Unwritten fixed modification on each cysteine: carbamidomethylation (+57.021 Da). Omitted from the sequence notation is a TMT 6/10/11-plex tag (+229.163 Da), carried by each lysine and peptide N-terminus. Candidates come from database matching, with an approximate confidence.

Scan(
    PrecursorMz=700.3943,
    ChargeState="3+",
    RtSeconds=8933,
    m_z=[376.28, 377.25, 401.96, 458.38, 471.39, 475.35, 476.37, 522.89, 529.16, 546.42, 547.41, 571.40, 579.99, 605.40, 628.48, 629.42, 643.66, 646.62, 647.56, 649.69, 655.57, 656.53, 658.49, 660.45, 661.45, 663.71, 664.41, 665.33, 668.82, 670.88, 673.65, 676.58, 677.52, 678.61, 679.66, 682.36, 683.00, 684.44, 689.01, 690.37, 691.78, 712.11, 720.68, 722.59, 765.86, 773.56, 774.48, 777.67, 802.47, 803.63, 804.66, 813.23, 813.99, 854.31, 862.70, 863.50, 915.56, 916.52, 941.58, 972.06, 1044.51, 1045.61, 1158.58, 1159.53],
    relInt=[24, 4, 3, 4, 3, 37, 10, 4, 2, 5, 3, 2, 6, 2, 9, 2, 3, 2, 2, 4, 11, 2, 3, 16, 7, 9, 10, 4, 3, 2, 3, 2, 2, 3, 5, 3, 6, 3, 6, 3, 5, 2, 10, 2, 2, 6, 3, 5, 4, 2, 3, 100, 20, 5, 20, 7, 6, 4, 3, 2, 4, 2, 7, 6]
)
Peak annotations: y1 +K at 376.28, y2 +V at 475.35, y3 +A at 546.42, y4 +N at 660.45, y5 +L at 773.56, y7 +PA at 941.58, y7++ at 471.39, b5 at 802.47, b6 +I at 915.56, b7 +E at 1044.51, b8 +N at 1158.58, b9++ +P at 628.48, b10++ +A at 663.71, b11++ +L at 720.68, b13++ +NA at 813.23, b14++ +V at 862.70, y1 isotope at 377.25, y2 isotope at 476.37, y4 isotope at 661.45, y5 isotope at 774.48, b5 isotope at 803.63, b6 isotope at 916.52, b7 isotope at 1045.61, b8 isotope at 1159.53
Ranked matches:
#1 CLNNAIENPALNAVK, 99%
PTMs: only the fixed ones | Elemental formula: C85[13C]8H157N23[15N]2O27S | Precursor error: +0.0 ppm | Cleavages seen: 10 of 14 | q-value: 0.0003 | Protein match: Band 4.1-like protein 5 (Epb41l5, Q8BGS1) | Position in protein: 542-556 | Organism: Mus musculus

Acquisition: The sample material stems from Mus musculus. The protease used was trypsin. Peptides were fragmented with CID and the spectra were recorded on Orbitrap Fusion Lumos. Expect fragment mass errors of up to 0.5 m/z.